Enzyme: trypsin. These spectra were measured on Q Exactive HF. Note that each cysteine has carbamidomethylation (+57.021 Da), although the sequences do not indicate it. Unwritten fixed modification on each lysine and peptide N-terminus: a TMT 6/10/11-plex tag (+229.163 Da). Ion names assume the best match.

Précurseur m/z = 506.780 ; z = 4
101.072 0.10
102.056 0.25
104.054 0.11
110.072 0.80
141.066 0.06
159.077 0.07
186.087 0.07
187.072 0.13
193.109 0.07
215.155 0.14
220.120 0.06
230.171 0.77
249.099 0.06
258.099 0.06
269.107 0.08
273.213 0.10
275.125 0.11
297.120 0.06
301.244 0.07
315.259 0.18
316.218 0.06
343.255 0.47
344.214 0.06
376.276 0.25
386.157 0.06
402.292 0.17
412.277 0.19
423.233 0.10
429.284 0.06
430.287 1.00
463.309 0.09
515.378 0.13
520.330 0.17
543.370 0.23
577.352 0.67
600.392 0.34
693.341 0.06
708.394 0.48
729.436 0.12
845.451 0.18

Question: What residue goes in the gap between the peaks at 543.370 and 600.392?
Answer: gap=57.022; residue=glycine (G); residue mass=57.021

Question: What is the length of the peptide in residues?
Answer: Number of residues: 15.

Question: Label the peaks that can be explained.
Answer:
- y1, 376.28
- y2, 463.31
- y3, 520.33
- y4, 577.35
- y5, 708.39
- y6, 845.45
- y6++, 423.23
- b1, 343.26
- b2, 430.29
- b3, 543.37
- b4, 600.39
- b5, 729.44
- b2-H2O, 412.28
- a1, 315.26
- a2, 402.29
- a3, 515.38
- int(GE-CO), 159.08
- int(GQ), 186.09
- int(GE), 187.07
- int(HM), 269.11
- int(HH), 275.13
- imm(Q), 101.07
- imm(E), 102.06
- imm(M), 104.05
- imm(H), 110.07
- intact tag, 230.17

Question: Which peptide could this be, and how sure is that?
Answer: {"LSIGEGQQHHMGGSK": 0.90}